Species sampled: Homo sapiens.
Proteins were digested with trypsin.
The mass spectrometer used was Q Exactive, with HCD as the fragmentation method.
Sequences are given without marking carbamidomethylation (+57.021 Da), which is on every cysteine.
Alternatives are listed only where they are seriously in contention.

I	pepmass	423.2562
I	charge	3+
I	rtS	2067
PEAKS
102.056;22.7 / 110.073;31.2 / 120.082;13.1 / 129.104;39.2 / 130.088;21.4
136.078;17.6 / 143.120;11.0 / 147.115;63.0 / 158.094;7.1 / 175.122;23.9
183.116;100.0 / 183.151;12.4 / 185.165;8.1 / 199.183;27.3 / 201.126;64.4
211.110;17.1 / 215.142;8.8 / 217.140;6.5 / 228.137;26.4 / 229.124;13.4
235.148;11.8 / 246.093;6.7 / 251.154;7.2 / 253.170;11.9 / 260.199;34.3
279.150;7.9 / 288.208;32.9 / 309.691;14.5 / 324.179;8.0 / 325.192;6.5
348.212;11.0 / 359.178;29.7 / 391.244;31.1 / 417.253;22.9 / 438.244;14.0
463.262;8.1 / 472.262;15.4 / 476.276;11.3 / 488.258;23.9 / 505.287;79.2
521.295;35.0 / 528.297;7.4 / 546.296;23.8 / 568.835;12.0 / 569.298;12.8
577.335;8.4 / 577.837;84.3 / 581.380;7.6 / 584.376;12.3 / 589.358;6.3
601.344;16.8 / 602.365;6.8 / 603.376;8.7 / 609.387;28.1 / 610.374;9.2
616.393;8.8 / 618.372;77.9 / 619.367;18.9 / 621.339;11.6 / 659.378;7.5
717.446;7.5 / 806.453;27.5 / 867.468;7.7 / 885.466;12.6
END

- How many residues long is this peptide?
  Peptide length = 10 residues.

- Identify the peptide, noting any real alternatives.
  LLRPELEELR (confident)

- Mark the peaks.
  175.122 = y1 | 288.208 = y2 | 417.253 = y3 | 546.296 = y4 | 659.378 = y5 | 521.295 = y8++ | 577.837 = y9++ | 609.387 = b5 | 158.094 = y1-NH3 | 867.468 = y7-H2O | 568.835 = y9-H2O++ | 199.183 = a2 | 102.056 = immonium E

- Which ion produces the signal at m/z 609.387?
  Assignment for m/z 609.387: b5, i.e. the first 5 residues (LLRPE), charge 1+.

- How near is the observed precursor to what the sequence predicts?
  The calculated m/z is 423.2505, so the error is +13.5 ppm.

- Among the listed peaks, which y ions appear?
  y1, y2, y3, y4, y5, y8 and y9.